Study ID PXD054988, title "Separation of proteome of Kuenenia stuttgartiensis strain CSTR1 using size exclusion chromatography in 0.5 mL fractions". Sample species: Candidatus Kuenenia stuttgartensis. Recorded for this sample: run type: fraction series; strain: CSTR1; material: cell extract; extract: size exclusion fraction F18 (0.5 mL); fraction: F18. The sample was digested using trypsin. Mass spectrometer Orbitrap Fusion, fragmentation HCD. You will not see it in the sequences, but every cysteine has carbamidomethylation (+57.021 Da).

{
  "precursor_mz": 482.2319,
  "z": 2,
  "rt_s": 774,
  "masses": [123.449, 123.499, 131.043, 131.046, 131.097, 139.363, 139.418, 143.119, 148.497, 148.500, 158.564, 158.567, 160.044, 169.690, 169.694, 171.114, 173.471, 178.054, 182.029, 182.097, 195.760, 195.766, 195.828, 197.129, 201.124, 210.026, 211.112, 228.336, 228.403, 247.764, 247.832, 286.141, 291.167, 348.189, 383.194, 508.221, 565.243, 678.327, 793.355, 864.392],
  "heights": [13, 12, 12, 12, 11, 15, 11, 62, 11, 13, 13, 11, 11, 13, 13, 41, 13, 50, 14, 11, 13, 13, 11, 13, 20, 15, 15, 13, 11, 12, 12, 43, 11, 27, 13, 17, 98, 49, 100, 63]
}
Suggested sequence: VADIGCGSGK - 0.99
Chemical formula: C38H66N12O15S
Error: +0.1 ppm
Bond coverage: 7 of 9
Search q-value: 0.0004
Order not shown by the fragments: S8-K10
Fragment ions: {"a2": 143.119, "b2": 171.114, "b3": 286.141, "y3": 291.167, "y4": 348.189, "y5": 508.221, "y6": 565.243, "y7": 678.327, "y8": 793.355, "y9": 864.392}